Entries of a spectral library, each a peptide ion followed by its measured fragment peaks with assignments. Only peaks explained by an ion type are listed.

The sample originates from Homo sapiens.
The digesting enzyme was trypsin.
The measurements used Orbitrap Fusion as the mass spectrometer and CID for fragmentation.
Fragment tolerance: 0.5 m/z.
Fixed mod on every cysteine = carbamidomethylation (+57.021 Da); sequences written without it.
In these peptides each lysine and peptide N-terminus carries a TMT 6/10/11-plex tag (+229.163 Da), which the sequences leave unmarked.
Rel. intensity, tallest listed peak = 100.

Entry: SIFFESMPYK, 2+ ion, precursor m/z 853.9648
(317.24 7%) "b1"
(376.24 15%) "y1"
(402.26 6%) "a2"
(430.17 11%) "b2"
(539.38 6%) "y2"
(549.24 5%) "a3"
(577.41 21%) "b3"
(578.55 3%) "b3 13C"
(636.63 100%) "y3"
(724.33 16%) "b4"
(767.41 7%) "y4"
(922.62 5%) "b6-H2O"
(940.47 15%) "b6"
(983.61 13%) "y6"
(984.46 10%) "y6 13C"
(1053.56 15%) "b7-H2O"
(1071.52 18%) "b7"
(1112.55 5%) "y7-H2O"
(1113.55 9%) "y7-NH3"
(1130.64 13%) "y7"
(1277.77 7%) "y8"
(1390.73 4%) "y9"
How sure: almost certain, 99%

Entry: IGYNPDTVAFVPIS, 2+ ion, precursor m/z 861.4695
(316.14 21%) "y3"
(415.08 4%) "y4"
(633.28 5%) "y6"
(1089.59 15%) "b8"
(1090.58 1%) "b8 13C"
(1160.69 3%) "b9"
(1307.65 10%) "b10"
(1308.50 2%) "b10 13C"
(1406.92 100%) "b11"
How sure: almost certain, 99%